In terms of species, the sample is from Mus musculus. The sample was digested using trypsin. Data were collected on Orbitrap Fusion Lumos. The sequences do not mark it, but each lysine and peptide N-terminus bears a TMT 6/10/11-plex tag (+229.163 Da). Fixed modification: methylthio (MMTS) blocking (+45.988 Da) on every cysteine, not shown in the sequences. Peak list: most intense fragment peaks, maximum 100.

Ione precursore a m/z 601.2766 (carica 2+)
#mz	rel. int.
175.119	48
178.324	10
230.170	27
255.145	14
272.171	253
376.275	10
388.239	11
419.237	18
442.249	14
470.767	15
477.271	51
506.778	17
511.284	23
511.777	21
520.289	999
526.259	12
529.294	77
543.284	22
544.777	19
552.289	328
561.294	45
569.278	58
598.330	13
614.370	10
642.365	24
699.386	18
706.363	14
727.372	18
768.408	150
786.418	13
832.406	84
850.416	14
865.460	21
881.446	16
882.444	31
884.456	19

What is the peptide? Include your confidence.
M[Oxidation]ESLGS[Phospho]PR (prob. 0.99)

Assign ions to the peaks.
175.119 -> y1 | 272.171 -> y2 | 706.363 -> b4 | 255.145 -> y2-NH3 | 598.330 -> y6-H3PO4 | 727.372 -> y7-H3PO4 | 442.249 -> b2-CH4SO | 642.365 -> b4-CH4SO | 699.386 -> b5-CH4SO | 832.406 -> b6-H3PO4 | 552.289 -> precursor-H3PO4^2+ | 569.278 -> precursor-CH4SO^2+ | 230.170 -> whole tag